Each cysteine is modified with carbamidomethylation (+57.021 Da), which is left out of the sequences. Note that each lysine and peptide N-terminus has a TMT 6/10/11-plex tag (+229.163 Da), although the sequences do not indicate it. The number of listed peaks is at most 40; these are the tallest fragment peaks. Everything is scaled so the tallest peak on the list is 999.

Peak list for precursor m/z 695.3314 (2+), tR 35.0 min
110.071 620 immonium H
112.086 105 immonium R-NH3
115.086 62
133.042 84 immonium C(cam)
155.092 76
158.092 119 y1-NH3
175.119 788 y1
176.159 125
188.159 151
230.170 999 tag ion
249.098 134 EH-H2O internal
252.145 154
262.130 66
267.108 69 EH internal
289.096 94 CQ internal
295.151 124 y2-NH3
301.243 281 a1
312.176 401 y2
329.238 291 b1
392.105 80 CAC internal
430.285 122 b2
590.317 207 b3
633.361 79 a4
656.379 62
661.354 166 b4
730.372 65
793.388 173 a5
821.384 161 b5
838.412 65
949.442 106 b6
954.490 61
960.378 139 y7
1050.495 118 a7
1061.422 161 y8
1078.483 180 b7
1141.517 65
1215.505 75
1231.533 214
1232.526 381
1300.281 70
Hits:
* VTCACQEHR (confident)
Modified residues: only the fixed ones; Chemical formula: C52[13C]4H93N18[15N]O18S2; Backbone bonds with an ion: 8 of 8; Protein match: Ras-related protein Rab-34 (RAB34, Q9BZG1); Residues: 36-44; Organism: Homo sapiens; Precursor neutral mass: 1388.648 Da; Order taken from the database: none

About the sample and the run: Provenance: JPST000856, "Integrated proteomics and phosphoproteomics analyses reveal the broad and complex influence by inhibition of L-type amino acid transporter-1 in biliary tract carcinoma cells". The sample comes from Homo sapiens. The proteins underwent trypsin digestion. Acquired on Q Exactive.